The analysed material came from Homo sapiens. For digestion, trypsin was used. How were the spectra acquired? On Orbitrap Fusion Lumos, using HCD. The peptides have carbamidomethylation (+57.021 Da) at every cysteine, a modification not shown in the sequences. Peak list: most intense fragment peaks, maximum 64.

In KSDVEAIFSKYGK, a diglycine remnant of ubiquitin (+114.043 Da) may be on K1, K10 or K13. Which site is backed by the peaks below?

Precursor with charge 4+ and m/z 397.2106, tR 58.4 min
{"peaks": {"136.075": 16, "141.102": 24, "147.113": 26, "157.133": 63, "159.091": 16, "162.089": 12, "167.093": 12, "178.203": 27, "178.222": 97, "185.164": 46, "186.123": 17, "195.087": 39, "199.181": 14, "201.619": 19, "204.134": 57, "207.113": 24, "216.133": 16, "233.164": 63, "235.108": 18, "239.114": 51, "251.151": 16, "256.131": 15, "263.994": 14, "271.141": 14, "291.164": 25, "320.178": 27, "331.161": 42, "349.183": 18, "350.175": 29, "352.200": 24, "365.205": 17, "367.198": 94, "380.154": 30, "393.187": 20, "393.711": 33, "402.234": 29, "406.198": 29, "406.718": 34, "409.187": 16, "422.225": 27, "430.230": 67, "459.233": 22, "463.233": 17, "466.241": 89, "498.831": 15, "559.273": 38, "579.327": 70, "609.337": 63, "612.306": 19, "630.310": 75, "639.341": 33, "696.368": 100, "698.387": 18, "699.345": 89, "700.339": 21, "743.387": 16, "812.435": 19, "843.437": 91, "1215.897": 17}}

Looking at y1 at 147.113, y2 at 204.134 and y3 at 367.198, the match is with K10, not with K13. b6 at 630.310, y5 at 696.368 and y6 at 843.437 can be explained by K10 but not by K1. The modification is located at K10, i.e. KSDVEAIFSK(+114.04)YGK.

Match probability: 0.99
Fragment ions:
- y1, 147.113
- y2, 204.134
- y3, 367.198
- y4, 609.337
- y5, 696.368
- y6, 843.437
- y6²⁺, 422.225
- b2, 216.133
- b3, 331.161
- b4, 430.230
- b5, 559.273
- b6, 630.310
- b7, 743.387
- y2-H2O, 186.123
- y3-NH3, 350.175
- a4, 402.234
- K(+114.04)YG internal, 463.233
- Y immonium, 136.075